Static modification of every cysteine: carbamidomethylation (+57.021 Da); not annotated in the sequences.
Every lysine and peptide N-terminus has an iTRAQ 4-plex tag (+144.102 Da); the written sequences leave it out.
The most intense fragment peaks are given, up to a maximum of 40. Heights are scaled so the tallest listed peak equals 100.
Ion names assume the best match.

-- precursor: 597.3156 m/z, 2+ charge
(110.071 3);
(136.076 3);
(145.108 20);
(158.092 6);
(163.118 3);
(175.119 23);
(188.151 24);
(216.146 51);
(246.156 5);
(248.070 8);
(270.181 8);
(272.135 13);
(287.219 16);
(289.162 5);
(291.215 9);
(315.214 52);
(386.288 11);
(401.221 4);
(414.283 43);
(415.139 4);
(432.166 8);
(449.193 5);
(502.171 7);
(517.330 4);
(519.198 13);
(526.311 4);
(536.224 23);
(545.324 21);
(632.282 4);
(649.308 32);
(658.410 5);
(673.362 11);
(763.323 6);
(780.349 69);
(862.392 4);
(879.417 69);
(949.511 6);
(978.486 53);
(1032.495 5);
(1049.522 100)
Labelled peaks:
* 175.119 = y1
* 289.162 = y2
* 449.193 = y3
* 536.224 = y4
* 649.308 = y5
* 780.349 = y6
* 879.417 = y7
* 978.486 = y8
* 216.146 = b1
* 315.214 = b2
* 414.283 = b3
* 545.324 = b4
* 658.410 = b5
* 158.092 = y1-NH3
* 272.135 = y2-NH3
* 432.166 = y3-NH3
* 519.198 = y4-NH3
* 632.282 = y5-NH3
* 763.323 = y6-NH3
* 862.392 = y7-NH3
* 188.151 = a1
* 287.219 = a2
* 386.288 = a3
* 517.330 = a4
* 248.070 = int SC
* 145.108 = whole tag
Best hit: AVVMISCNR
ID confidence: very strong, 99%
Modifications: only the fixed ones
Molecular formula: C46[13C]3H88N15[15N]O14S2
Theoretical neutral mass: 1192.6178 Da
Precursor error: -1.0 ppm
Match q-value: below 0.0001
Source protein: Cation-dependent mannose-6-phosphate receptor (M6pr, P24668)
Position in protein: 140-148
Protein's organism: Mus musculus
Order taken from the database: none

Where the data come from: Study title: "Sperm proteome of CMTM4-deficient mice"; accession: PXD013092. Sample from Mus musculus. Recorded for this sample: material: sperm; itraq mix: Cmtm4 knockout and wild type. Enzyme: trypsin. Analysis was carried out on Q Exactive.